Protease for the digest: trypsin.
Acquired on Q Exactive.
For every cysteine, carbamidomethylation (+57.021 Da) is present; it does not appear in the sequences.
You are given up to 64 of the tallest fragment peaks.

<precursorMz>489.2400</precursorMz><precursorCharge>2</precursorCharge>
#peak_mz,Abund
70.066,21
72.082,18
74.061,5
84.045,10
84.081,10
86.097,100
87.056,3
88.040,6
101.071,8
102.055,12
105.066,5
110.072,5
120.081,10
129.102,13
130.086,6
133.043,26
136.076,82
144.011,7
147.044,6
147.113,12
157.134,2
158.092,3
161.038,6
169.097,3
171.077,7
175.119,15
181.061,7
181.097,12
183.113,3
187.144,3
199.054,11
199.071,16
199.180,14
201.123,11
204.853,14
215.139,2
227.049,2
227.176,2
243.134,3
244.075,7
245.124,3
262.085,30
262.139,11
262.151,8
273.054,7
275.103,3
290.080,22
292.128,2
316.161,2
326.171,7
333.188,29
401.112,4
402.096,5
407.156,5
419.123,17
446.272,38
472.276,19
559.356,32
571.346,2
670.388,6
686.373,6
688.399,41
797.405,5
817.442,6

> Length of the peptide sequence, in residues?
Its length is 8 residues.

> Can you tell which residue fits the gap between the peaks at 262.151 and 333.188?
A residue mass of 71.037, that of alanine (A), matches the observed gap of 71.037.

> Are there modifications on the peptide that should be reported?
No, none.

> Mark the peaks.
y1	175.119
y2	262.151
y3	333.188
y4	446.272
y5	559.356
y6	688.399
y7	817.442
b2	290.080
b3	419.123
y1-NH3	158.092
y2-NH3	245.124
y3-NH3	316.161
y6-H2O	670.388
b3-H2O	401.112
a1	133.043
a2	262.085
int(LL-CO)	199.180
int(EL-CO)	215.139
int(LL)	227.176
int(EL)	243.134
imm. E-H2O	84.045
imm. L/I	86.097
imm. E	102.055

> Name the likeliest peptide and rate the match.
  CEELLASR | 0.99

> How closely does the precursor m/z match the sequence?
Calculated m/z: 489.2397; error: +0.7 ppm.

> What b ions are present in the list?
b2 and b3.

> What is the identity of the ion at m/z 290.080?
m/z 290.080 corresponds to b2, i.e. the first 2 residues (CE), charge 1+.